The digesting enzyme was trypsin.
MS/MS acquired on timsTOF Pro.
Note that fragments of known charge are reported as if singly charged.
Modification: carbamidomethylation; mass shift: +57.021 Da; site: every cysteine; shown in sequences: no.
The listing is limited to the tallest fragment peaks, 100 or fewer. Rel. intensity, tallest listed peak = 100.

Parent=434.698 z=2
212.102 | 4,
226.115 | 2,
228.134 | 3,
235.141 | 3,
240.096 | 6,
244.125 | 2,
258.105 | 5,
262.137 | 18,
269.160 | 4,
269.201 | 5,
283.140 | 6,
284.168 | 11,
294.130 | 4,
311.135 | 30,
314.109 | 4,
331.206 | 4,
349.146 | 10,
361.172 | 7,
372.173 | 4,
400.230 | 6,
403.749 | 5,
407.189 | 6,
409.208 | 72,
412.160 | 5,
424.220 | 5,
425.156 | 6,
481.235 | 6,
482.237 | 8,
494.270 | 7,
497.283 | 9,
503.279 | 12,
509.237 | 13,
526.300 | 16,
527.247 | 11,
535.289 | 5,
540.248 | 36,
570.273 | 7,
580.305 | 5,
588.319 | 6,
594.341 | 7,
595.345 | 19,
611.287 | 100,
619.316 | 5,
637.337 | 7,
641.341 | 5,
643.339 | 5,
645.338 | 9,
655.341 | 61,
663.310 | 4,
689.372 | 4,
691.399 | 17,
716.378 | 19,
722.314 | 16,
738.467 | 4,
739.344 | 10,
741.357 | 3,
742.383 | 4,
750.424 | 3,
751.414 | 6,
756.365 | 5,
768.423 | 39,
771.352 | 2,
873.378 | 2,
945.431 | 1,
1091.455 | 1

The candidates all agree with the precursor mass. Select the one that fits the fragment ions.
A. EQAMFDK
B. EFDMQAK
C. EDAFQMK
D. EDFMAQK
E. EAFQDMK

Candidate A. b and y ions matched: 6 for A, 1 for B, 1 for C, 1 for D and 1 for E.

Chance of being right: 0.99
Interpreted peaks: b2-H2O (240.096) | y2-H2O (244.125) | b2 (258.105) | y2 (262.137) | b3-H2O (311.135) | y6-H2O^2+ (361.172) | y3 (409.208) | y4 (540.248) | y5 (611.287) | y6-NH3 (722.314) | y6 (739.344)